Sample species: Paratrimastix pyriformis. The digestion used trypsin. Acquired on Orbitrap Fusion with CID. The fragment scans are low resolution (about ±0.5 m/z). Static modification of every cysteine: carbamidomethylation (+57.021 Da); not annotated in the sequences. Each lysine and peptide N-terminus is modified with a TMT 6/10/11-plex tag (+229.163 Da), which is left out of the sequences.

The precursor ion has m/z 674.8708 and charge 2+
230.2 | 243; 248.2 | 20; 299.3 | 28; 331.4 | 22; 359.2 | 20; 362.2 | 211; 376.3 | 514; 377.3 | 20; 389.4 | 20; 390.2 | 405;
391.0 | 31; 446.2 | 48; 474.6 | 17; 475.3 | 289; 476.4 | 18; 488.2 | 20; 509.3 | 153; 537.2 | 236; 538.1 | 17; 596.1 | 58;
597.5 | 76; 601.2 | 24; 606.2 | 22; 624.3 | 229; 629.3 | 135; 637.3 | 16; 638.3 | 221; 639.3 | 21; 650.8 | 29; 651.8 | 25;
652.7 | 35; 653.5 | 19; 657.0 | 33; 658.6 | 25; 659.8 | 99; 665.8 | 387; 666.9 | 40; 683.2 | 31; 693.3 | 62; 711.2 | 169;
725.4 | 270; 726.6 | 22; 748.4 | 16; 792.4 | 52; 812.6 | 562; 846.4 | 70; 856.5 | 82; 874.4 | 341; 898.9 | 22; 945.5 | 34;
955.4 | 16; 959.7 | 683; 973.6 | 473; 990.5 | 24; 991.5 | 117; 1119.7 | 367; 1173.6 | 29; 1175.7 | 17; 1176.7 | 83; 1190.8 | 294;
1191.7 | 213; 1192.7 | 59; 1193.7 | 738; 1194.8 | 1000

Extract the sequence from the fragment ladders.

In neutral form, the 2+ precursor at m/z 674.8708 has a mass of 1347.727 Da.

y ladder as read from the C-terminus, with water plus a proton (19.018) as the base:
y1 376.3: +357.3 = K(+229.16)
y2 475.3: +99.0 = V
y3 638.3: +163.0 = Y
y4 725.4: +87.1 = S
y5 812.6: +87.2 = S
y6 959.7: +147.1 = F
From the final y ion to the whole peptide (MH+): 389.0 = C(+57.02) with the terminal +229.16

From the N-terminus, the b series, with one proton (1.007) as its origin:
b1 390.2: +389.2 = C(+57.02) with the terminal +229.16
b2 537.2: +147.0 = F
b3 624.3: +87.1 = S
b4 711.2: +86.9 = S
b5 874.4: +163.2 = Y
b6 973.6: +99.2 = V
MH+ - H2O - last b ion: 357.1 = K(+229.16)

Match: CFSSYVK, calculated mass 1347.726 Da.

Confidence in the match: 0.99
Fragment annotation: 376.3 (y1) | 475.3 (y2) | 638.3 (y3) | 725.4 (y4) | 812.6 (y5) | 959.7 (y6) | 390.2 (b1) | 537.2 (b2) | 624.3 (b3) | 711.2 (b4) | 874.4 (b5) | 973.6 (b6) | 359.2 (y1-NH3) | 606.2 (b3-H2O) | 693.3 (b4-H2O) | 856.5 (b5-H2O) | 955.4 (b6-H2O) | 362.2 (a1) | 509.3 (a2) | 846.4 (a5) | 945.5 (a6) | 665.8 (precursor-H2O++) | 377.3 (y1 13C) | 476.4 (y2 13C) | 538.1 (b2 13C) | 639.3 (y3 13C) | 726.6 (y4 13C)